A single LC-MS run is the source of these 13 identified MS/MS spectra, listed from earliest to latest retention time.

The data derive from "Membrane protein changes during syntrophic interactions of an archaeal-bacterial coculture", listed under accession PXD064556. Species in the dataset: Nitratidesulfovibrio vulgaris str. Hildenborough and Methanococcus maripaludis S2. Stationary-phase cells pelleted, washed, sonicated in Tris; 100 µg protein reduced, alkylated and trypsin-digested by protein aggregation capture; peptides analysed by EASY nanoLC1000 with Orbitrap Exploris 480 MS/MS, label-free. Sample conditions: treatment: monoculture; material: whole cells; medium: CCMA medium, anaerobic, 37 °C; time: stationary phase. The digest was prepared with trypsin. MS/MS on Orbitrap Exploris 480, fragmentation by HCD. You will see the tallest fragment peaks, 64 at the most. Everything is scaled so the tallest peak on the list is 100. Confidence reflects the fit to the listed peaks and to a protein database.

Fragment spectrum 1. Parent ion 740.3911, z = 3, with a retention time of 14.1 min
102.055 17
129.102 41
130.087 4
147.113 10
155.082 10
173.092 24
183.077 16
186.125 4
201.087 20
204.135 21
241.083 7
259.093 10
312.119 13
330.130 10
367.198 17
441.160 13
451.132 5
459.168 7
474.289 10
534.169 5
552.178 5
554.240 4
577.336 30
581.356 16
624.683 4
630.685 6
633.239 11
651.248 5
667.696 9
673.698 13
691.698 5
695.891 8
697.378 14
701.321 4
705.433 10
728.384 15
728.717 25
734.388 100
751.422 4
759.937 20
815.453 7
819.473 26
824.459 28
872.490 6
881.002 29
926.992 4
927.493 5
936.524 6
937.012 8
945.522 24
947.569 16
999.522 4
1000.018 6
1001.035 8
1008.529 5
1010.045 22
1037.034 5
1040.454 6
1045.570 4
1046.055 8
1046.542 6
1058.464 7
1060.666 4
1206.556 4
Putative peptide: EAEELEKNDTLKNKPLYGK, almost certain, 99%
PTMs: none; Chemical formula: C97H159N25O34; Calculated monoisotopic mass: 2218.1481 Da; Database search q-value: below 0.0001; Taxon: Methanococcus maripaludis; Precursor neutral mass: 2218.151 Da; Order not shown by the fragments: N8-D9, T10-L11, P15-L16
Interpreted peaks: a1 = 102.055; y1-H2O = 129.102; y1-NH3 = 130.087; y1 = 147.113; a2 = 173.092; b2-H2O = 183.077; y2-H2O = 186.125; b2 = 201.087; y2 = 204.135; int(EE-H2O) = 241.083; int(EE) = 259.093; b3-H2O = 312.119; b3 = 330.130; y3 = 367.198; b4-H2O = 441.160; b4 = 459.168; y8^2 = 474.289; y5 = 577.336; y10^2 = 581.356; y16^3 = 630.685; y17^3 = 673.698; y12^2 = 695.891; y18^3 = 697.378; y6 = 705.433; p-H2O^3 = 734.388; y13-NH3^2 = 751.422; y13^2 = 759.937; y14-H2O^2 = 815.453; y7 = 819.473; y14^2 = 824.459; y15-NH3^2 = 872.490; y15^2 = 881.002; b16^2 = 926.992; b16^2 iso1 = 927.493; y16-H2O^2 = 936.524; y16-NH3^2 = 937.012; y16^2 = 945.522; y8 = 947.569; b17-H2O^2 = 999.522; b17-H2O^2 iso1 = 1000.018; y17-H2O^2 = 1001.035; b17^2 = 1008.529; y17^2 = 1010.045; b18^2 = 1037.034; b9-H2O = 1040.454; y18^2 = 1045.570; b9 = 1058.464

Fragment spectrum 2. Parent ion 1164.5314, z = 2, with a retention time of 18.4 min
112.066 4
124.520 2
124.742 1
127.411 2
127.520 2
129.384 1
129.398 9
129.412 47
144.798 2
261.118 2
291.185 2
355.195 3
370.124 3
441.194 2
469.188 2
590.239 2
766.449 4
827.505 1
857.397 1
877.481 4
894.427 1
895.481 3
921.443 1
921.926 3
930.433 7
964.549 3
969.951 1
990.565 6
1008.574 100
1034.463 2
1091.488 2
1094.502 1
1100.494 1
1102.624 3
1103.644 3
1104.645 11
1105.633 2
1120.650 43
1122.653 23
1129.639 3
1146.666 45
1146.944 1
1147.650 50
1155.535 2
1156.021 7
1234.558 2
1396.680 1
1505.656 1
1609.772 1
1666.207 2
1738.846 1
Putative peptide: (-17.03)-QEEVPEKAAESSKNVEAEENQ, highly likely, 90%
PTMs: cyclisation to pyroglutamate on the N-terminus; Chemical formula: C95H150N26O42; Calculated monoisotopic mass: 2327.0401 Da; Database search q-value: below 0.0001; Taxon: Methanococcus maripaludis; Precursor neutral mass: 2327.048 Da; Order not shown by the fragments: Q1-E3, P5-K7, A9-E10, S11-K13, N14-V15, A17-E18
Interpreted peaks: y2 = 261.118; b3 = 370.124; b4 = 469.188; y5 = 590.239; b8 = 894.427; y17-H2O^2 = 921.443; y17-NH3^2 = 921.926; y17^2 = 930.433; b18^2 = 969.951; b19^2 = 1034.463; b20^2 = 1091.488; b10 = 1094.502; y20-NH3^2 = 1100.494; p-H2O^2 = 1155.535; p-NH3^2 = 1156.021; y11 = 1234.558; b13 = 1396.680; y14 = 1505.656; b15 = 1609.772; b16 = 1738.846

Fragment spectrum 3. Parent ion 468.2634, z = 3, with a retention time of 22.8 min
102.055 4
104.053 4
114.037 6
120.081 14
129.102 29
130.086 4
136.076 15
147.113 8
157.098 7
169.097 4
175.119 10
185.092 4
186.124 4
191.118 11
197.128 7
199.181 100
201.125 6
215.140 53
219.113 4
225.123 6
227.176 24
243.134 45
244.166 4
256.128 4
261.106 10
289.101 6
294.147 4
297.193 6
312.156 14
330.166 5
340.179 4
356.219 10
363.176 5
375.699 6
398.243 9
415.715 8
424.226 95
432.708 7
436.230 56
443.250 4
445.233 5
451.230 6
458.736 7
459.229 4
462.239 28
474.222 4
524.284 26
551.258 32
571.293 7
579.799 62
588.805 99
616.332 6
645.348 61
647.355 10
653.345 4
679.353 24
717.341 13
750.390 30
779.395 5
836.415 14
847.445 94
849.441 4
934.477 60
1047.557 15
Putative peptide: IIEISPAKDFNR, almost certain, 99%
PTMs: none; Chemical formula: C63H103N17O19; Calculated monoisotopic mass: 1401.7616 Da; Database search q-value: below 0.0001; Taxon: Methanococcus maripaludis; Precursor neutral mass: 1401.768 Da; Order not shown by the fragments: F10-N11
Interpreted peaks: immonium E = 102.055; immonium F = 120.081; int(SP-CO) = 157.098; int(PA) = 169.097; y1 = 175.119; int(SP) = 185.092; a2 = 199.181; int(IS) = 201.125; int(IE-CO) = 215.140; int(IE-H2O) = 225.123; b2 = 227.176; int(IE) = 243.134; int(SPA) = 256.128; int(PAK) = 297.193; int(EIS-H2O) = 312.156; int(EIS) = 330.166; y5^2 = 340.179; b3 = 356.219; y6^2 = 375.699; y7-NH3^2 = 415.715; y7^2 = 424.226; y3 = 436.230; int(IEIS) = 443.250; y8-H2O^2 = 458.736; y8-NH3^2 = 459.229; int(AKDF) = 462.239; y9^2 = 524.284; y4 = 551.258; y10-H2O^2 = 579.799; y10^2 = 588.805; y11^2 = 645.348; y5 = 679.353; y6 = 750.390; y7 = 847.445; y8 = 934.477; y9 = 1047.557

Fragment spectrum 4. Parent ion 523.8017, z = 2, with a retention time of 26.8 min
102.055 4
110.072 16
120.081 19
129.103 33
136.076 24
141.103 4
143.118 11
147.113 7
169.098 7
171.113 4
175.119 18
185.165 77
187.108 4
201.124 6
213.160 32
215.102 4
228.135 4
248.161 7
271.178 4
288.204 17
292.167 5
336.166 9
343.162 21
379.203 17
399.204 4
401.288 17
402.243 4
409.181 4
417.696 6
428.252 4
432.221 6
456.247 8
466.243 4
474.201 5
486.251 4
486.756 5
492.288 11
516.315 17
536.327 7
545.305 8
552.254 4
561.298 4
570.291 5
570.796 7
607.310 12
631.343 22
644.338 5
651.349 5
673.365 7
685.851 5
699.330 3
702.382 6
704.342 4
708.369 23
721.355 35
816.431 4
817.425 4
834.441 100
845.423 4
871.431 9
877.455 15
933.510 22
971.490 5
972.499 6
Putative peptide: IVINDIMTK, almost certain, 99%
PTMs: none; Chemical formula: C46H83N11O14S; Calculated monoisotopic mass: 1045.5842 Da; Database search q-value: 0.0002; Taxon: Methanococcus maripaludis; Precursor neutral mass: 1045.589 Da; Order not shown by the fragments: none
Interpreted peaks: y1-H2O = 129.103; y1 = 147.113; a2 = 185.165; b2 = 213.160; int(IN) = 228.135; y2 = 248.161; int(IND) = 343.162; y3 = 379.203; int(INDI) = 456.247; int(NDIM) = 474.201; y4 = 492.288; y5 = 607.310; y6 = 721.355; y7-H2O = 816.431; y7 = 834.441; y8 = 933.510
Another precursor seems to contribute: VDYKTGAVHPAFTADDLIR (4+), giving y1 = 175.119; b2 = 215.102; y2 = 288.204; y3 = 401.288; y4 = 516.315; y5 = 631.343; y6 = 702.382; b9 = 971.490

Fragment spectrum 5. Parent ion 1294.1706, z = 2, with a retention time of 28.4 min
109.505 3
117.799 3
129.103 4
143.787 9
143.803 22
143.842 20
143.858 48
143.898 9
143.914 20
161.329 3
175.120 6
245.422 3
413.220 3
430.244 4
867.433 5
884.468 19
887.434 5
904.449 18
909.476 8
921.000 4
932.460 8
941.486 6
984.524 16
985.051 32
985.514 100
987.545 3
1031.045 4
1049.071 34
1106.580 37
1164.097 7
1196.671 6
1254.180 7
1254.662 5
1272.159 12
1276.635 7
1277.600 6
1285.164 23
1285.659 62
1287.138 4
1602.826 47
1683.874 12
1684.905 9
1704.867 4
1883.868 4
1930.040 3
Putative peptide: FLDDEKRPPYIIDTPPPYPTGR, highly likely, 90%
PTMs: none; Chemical formula: C120H179N29O35; Calculated monoisotopic mass: 2586.3118 Da; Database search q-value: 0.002; Taxon: Methanococcus maripaludis; Precursor neutral mass: 2586.327 Da; Order not shown by the fragments: F1-L2, E5-R7, P8-D13, P15-Y18, P19-G21
Interpreted peaks: y1 = 175.120; y4-NH3 = 413.220; y4 = 430.244; y8-NH3 = 867.433; y8 = 884.468; b7-NH3 = 887.434; b7 = 904.449; y9 = 985.514; y18^2 = 1049.071; y19^2 = 1106.580; y20^2 = 1164.097; p-H2O^2 = 1285.164; p-NH3^2 = 1285.659; b13 = 1602.826; y15 = 1683.874

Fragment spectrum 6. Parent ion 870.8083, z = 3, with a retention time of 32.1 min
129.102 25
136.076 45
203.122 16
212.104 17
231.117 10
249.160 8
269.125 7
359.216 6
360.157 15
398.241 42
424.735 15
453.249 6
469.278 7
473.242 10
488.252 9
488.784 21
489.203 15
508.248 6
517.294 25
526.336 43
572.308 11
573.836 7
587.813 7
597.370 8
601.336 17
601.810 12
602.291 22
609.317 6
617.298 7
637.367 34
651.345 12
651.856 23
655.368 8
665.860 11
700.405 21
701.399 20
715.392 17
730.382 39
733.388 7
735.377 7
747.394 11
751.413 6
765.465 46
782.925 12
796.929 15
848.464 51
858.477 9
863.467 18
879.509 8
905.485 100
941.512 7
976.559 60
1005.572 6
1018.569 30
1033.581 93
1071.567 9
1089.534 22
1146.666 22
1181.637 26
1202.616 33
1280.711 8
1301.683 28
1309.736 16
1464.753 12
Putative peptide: MVEEIKPDFIVYIGPNPAAPGPKK, highly likely, 90%
PTMs: none; Chemical formula: C122H192N28O33S; Calculated monoisotopic mass: 2609.3927 Da; Precursor neutral mass: 2609.403 Da; Order not shown by the fragments: M1-V2, P7-F9, P17-A18, P20-K24
Interpreted peaks: y1-H2O = 129.102; immonium Y = 136.076; a2 = 203.122; int(PN) = 212.104; b2 = 231.117; int(GPN) = 269.125; b3 = 360.157; int(PDFI) = 473.242; int(KPDF) = 488.252; y10^2 = 488.784; b4 = 489.203; y11^2 = 517.294; y5 = 526.336; int(PDFIV) = 572.308; y12^2 = 573.836; y6 = 597.370; b10^2 = 601.810; b5 = 602.291; b11^2 = 651.345; y13^2 = 655.368; b6 = 730.382; int(PDFIVY) = 735.377; y8 = 765.465; y9 = 879.509; y10 = 976.559; y11 = 1033.581; b9 = 1089.534; y12 = 1146.666; y22-H2O^2 = 1181.637; b10 = 1202.616; b11 = 1301.683; y13 = 1309.736; b12 = 1464.753

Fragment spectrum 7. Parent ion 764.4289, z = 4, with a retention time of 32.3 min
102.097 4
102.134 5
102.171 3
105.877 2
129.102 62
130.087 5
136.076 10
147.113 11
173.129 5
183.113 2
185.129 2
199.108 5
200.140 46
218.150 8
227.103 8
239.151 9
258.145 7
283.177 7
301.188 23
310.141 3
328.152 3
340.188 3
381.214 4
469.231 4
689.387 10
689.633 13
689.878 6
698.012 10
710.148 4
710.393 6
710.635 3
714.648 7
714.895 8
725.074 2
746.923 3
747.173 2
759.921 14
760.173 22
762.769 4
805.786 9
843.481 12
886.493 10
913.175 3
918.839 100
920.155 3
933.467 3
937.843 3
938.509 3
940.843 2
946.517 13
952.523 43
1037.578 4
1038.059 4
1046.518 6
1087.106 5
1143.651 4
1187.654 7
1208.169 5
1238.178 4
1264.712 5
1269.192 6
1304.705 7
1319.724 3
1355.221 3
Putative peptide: AKTPEIEIVAPIRDLNLTRTEEIAYAK, highly likely, 90%
PTMs: none; Chemical formula: C136H228N36O43; Calculated monoisotopic mass: 3053.6761 Da; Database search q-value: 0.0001; Taxon: Methanococcus maripaludis; Precursor neutral mass: 3053.686 Da; Order not shown by the fragments: A1-K2, A10-A24
Interpreted peaks: y1-H2O = 129.102; y1-NH3 = 130.087; immonium Y = 136.076; y1 = 147.113; b2-NH3 = 183.113; int(IA) = 185.129; int(TP) = 199.108; b2 = 200.140; y2 = 218.150; int(PE) = 227.103; b3-H2O = 283.177; b3 = 301.188; int(TPE-H2O) = 310.141; int(TPE) = 328.152; int(PEI) = 340.188; y3 = 381.214; int(PEIE) = 469.231; y24^4 = 689.387; y24^4 iso1 = 689.633; y24^4 iso2 = 689.878; y25^4 = 714.648; y25^4 iso1 = 714.895; y19^3 = 725.074; p-H2O^4 = 759.921; p-NH3^4 = 760.173; y20^3 = 762.769; y21^3 = 805.786; y22^3 = 843.481; y23^3 = 886.493; y24^3 = 918.839; b25^3 = 946.517; y25^3 = 952.523; y18^2 = 1037.578; y19^2 = 1087.106; y20^2 = 1143.651; y21^2 = 1208.169; y22^2 = 1264.712

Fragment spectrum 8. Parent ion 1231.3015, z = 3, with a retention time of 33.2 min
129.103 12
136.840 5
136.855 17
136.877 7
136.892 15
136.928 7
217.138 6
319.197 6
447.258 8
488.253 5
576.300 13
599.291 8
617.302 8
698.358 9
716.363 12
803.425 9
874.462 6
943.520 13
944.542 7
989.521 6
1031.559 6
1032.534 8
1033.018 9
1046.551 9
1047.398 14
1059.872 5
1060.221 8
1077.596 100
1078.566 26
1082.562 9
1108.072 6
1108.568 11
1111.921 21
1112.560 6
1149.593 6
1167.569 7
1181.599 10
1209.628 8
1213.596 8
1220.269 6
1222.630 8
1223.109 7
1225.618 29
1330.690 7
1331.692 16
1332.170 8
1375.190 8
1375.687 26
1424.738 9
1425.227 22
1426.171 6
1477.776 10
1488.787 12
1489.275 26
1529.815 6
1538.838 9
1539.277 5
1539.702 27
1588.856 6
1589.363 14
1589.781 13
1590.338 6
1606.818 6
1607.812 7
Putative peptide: IMDGVTVKVSGEDVVVSGANKEFVGQTAANIEQATK, highly likely, 90%
PTMs: none; Chemical formula: C158H263N43O56S; Calculated monoisotopic mass: 3690.8775 Da; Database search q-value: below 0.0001; Taxon: Methanococcus maripaludis; Precursor neutral mass: 3690.883 Da; Order not shown by the fragments: I1-V5, G11-V15, S17-K21, V24-Q26, T27-A28, N30-I31, A34-K36
Interpreted peaks: y1-H2O = 129.103; a2 = 217.138; y3 = 319.197; y4 = 447.258; y5 = 576.300; b6-H2O = 599.291; b6 = 617.302; b7-H2O = 698.358; b7 = 716.363; y7 = 803.425; y8 = 874.462; b9 = 943.520; y20^2 = 1032.534; y10 = 1046.551; b22^2 = 1108.072; b22^2 iso1 = 1108.568; b23^2 = 1181.599; y12-H2O = 1213.596; b24-NH3^2 = 1222.630; p-NH3^3 = 1225.618; y13 = 1330.690; y26^2 = 1331.692; y27^2 = 1375.190; y28^2 = 1424.738; y14 = 1477.776; y29^2 = 1488.787; b15 = 1529.815; y31^2 = 1588.856; y31^2 iso1 = 1589.363; y15-NH3 = 1589.781; y15 = 1606.818; y15 iso1 = 1607.812

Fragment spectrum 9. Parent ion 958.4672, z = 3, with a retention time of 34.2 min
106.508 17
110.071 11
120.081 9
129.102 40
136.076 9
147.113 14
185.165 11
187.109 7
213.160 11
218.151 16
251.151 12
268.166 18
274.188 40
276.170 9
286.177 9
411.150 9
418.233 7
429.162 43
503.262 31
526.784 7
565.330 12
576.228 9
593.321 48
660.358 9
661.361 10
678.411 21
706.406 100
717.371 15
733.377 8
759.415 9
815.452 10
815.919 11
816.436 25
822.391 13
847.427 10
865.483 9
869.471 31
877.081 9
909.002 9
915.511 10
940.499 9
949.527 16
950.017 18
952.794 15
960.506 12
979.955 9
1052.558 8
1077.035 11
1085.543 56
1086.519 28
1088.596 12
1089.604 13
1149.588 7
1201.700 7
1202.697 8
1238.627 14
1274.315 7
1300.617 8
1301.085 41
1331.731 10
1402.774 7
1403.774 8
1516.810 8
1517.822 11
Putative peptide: (-17.03)-QTTDFKPSEYLDNIGEHVVGHNYVK, almost certain, 99%
PTMs: cyclisation to pyroglutamate on the N-terminus; Chemical formula: C129H189N33O42; Calculated monoisotopic mass: 2872.3668 Da; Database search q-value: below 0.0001; Taxon: Methanococcus maripaludis; Precursor neutral mass: 2872.380 Da; Order not shown by the fragments: Q1-D4, P7-Y10, L11-D12, N13-I14, G15-E16, H21-V24
Interpreted peaks: immonium H = 110.071; immonium F = 120.081; y1-H2O = 129.102; immonium Y = 136.076; y1 = 147.113; b4-H2O = 411.150; b4 = 429.162; y9^2 = 526.784; b5 = 576.228; y5 = 660.358; y6 = 717.371; y13^2 = 733.377; y7 = 816.436; y15^2 = 847.427; y8 = 915.511; p-NH3^3 = 952.794; b17^2 = 979.955; y9 = 1052.558; y19-NH3^2 = 1077.035; y19^2 = 1085.543; y20^2 = 1149.588; y11 = 1238.627

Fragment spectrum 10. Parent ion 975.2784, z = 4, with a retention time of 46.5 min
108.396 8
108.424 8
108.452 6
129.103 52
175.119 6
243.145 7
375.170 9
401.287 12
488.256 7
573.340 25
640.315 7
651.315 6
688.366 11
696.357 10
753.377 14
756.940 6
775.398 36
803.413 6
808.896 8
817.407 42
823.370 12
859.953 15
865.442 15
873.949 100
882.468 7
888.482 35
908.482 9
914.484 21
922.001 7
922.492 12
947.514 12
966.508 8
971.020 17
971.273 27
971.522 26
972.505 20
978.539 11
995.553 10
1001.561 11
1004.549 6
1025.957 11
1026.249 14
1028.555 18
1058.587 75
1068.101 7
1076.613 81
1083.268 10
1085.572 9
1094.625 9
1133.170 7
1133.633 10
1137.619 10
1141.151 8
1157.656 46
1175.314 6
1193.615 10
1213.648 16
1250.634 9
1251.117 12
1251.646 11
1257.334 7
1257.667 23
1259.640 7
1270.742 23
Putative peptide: KMDLYGDGREIINQLPVINSENKLVGILSDGDILR, almost certain, 99%
PTMs: none; Chemical formula: C170H285N47O55S; Calculated monoisotopic mass: 3897.0670 Da; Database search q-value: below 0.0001; Taxon: Methanococcus maripaludis; Precursor neutral mass: 3897.084 Da; Order not shown by the fragments: G6-D7, G8-I12, P16-V17, S20-E21, G31-D32
Interpreted peaks: y1 = 175.119; int(NK) = 243.145; b3 = 375.170; y3 = 401.287; b4 = 488.256; y5 = 573.340; b5 = 651.315; y6 = 688.366; b12^2 = 696.357; b13^2 = 753.377; y14^2 = 756.940; y7 = 775.398; b14-NH3^2 = 808.896; b14^2 = 817.407; b7 = 823.370; b15-NH3^2 = 865.442; b15^2 = 873.949; y8 = 888.482; b24^3 = 914.484; y17^2 = 922.001; b25^3 = 947.514; b26^3 = 966.508; p-NH3^4 = 971.020; p-NH3^4 iso1 = 971.273; p-NH3^4 iso2 = 971.522; y18^2 = 978.539; y9 = 1001.561; b18^2 = 1028.555; y10 = 1058.587; y20-NH3^2 = 1068.101; y20^2 = 1076.613; y30^3 = 1083.268; b19^2 = 1085.572; y31^3 = 1137.619; y11 = 1157.656; y32^3 = 1175.314; b21^2 = 1193.615; y33^3 = 1213.648; b22^2 = 1250.634; y34^3 = 1257.334; y34^3 iso1 = 1257.667; y12 = 1270.742

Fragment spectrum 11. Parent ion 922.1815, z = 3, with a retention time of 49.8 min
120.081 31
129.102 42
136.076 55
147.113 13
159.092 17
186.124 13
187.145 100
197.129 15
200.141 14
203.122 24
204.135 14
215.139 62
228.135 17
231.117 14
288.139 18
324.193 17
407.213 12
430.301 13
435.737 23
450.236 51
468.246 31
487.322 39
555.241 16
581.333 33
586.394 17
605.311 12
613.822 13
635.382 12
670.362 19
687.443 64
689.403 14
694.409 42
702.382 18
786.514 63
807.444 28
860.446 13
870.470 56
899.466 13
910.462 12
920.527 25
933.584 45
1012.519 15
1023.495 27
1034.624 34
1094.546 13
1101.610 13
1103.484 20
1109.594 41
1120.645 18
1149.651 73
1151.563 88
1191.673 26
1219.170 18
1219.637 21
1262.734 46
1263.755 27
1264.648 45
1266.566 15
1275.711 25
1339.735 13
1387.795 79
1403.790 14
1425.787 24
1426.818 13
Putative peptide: TILNNEEIGKNLYIDTFVTVGGILK, almost certain, 99%
PTMs: none; Chemical formula: C126H206N30O39; Calculated monoisotopic mass: 2763.5058 Da; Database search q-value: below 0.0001; Taxon: Methanococcus maripaludis; Precursor neutral mass: 2763.523 Da; Order not shown by the fragments: T1-I2, N4-N11
Interpreted peaks: immonium F = 120.081; y1-H2O = 129.102; immonium Y = 136.076; y1 = 147.113; int(GK) = 186.124; y3^2 = 187.145; b2-H2O = 197.129; int(LN-CO) = 200.141; b2 = 215.139; int(LN) = 228.135; y4 = 430.301; y5 = 487.322; y6 = 586.394; b11-NH3^2 = 605.311; b11^2 = 613.822; b12^2 = 670.362; y7 = 687.443; y8 = 786.514; b8-NH3 = 910.462; y9 = 933.584; y10 = 1034.624; y11 = 1149.651; y22^2 = 1219.170; y12 = 1262.734; y23^2 = 1275.711; b12 = 1339.735; y13 = 1425.787
Another precursor seems to contribute: M(+15.99)VGFNPDNIDFIPVASLLGDNVFKK (3+), giving y8 = 920.527; y10 = 1120.645; y11 = 1191.673; y13 = 1387.795

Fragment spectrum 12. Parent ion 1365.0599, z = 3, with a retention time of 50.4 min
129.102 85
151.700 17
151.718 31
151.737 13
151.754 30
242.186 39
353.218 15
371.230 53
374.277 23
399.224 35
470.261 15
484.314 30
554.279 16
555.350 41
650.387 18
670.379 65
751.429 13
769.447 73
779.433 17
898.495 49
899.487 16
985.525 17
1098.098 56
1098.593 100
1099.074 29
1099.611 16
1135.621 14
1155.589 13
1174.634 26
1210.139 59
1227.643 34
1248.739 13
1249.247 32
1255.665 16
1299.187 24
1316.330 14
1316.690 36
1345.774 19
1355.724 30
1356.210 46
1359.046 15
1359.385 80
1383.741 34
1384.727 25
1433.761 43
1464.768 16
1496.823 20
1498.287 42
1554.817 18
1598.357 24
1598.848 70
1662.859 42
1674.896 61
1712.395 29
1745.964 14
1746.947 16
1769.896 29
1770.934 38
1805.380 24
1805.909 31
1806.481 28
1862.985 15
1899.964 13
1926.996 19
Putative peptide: LKELADVESIEGVISSLDGTKYAPIVTENLEEFEKVK, almost certain, 99%
PTMs: none; Chemical formula: C183H298N42O63; Calculated monoisotopic mass: 4092.1406 Da; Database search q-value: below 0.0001; Taxon: Methanococcus maripaludis; Precursor neutral mass: 4092.158 Da; Order not shown by the fragments: L1-K2, G12-V13, S16-L17, G19-Y22, P24-I25, V26-E28, N29-E31, F33-E34, K35-K37
Interpreted peaks: y1-H2O = 129.102; b2 = 242.186; b3-H2O = 353.218; b3 = 371.230; y3 = 374.277; int(LADV) = 399.224; b4 = 484.314; b5 = 555.350; y5 = 650.387; b6 = 670.379; b7-H2O = 751.429; b7 = 769.447; y6 = 779.433; b8 = 898.495; b9 = 985.525; y19^2 = 1098.098; b10 = 1098.593; y9 = 1135.621; y20^2 = 1155.589; b22^2 = 1174.634; b23^2 = 1210.139; b11 = 1227.643; y22^2 = 1255.665; y23^2 = 1299.187; y24^2 = 1355.724; b26-NH3^2 = 1356.210; p-H2O^3 = 1359.046; p-NH3^3 = 1359.385; b13 = 1383.741; y26^2 = 1433.761; y12 = 1464.768; b14 = 1496.823; y27^2 = 1498.287; y28^2 = 1554.817; y29^2 = 1598.357; y29^2 iso1 = 1598.848; y30^2 = 1662.859; y14 = 1674.896; y31^2 = 1712.395; y15 = 1745.964; y32^2 = 1769.896

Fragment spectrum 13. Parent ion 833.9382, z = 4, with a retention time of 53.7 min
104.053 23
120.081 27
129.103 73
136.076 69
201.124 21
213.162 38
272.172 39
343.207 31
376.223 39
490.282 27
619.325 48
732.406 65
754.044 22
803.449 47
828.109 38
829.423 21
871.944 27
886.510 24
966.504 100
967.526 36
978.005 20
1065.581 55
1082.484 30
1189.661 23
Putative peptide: VLYLGASAGTTPSHVADIAENSLVYALEFAPR, highly likely, 90%
PTMs: none; Chemical formula: C151H234N38O47; Calculated monoisotopic mass: 3331.7089 Da; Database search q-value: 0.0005; Taxon: Methanococcus maripaludis; Precursor neutral mass: 3331.724 Da; Order not shown by the fragments: V1-L2, L4-L23, P31-R32
Interpreted peaks: immonium F = 120.081; immonium Y = 136.076; int(SL) = 201.124; b2 = 213.162; y2 = 272.172; y3 = 343.207; b3 = 376.223; y4 = 490.282; y5 = 619.325; y6 = 732.406; y7 = 803.449; p-H2O^4 = 829.423; y8 = 966.504; y9 = 1065.581